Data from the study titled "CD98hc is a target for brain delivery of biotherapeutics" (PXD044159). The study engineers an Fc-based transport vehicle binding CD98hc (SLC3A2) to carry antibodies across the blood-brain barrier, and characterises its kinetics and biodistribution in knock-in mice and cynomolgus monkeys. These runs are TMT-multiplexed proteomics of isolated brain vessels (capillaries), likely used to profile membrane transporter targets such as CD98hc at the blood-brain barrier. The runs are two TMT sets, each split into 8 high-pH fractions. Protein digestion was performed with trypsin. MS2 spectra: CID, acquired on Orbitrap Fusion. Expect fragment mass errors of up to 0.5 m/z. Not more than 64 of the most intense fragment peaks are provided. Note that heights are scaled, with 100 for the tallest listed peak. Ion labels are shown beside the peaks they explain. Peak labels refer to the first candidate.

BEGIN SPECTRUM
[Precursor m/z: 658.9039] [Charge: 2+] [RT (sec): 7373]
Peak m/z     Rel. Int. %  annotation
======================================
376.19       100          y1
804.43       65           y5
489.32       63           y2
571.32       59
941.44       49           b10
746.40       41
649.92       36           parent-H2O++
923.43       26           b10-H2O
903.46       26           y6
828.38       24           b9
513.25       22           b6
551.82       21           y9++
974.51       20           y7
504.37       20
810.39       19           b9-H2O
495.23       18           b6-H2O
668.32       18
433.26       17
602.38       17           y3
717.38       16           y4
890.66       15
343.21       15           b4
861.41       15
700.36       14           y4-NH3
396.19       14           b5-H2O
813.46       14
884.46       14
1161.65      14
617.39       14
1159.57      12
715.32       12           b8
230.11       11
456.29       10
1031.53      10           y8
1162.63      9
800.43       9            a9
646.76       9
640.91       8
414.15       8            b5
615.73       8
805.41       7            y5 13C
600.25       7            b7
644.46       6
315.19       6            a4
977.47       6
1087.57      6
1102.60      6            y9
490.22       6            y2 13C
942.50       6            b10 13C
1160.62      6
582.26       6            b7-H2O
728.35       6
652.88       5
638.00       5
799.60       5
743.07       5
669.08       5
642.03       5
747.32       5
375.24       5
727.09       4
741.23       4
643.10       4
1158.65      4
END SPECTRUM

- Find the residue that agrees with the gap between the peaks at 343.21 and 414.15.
  Gap: 70.94 | Match: alanine (A) | Residue mass: 71.04

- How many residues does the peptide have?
  It has 11 residues.

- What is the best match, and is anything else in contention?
  TLAGAVSDLLK[TMT6plex]
Posterior probability: 99%

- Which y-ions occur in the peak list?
  y1, y2, y3, y4, y5, y6, y7, y8 and y9.

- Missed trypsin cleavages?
  Zero missed sites.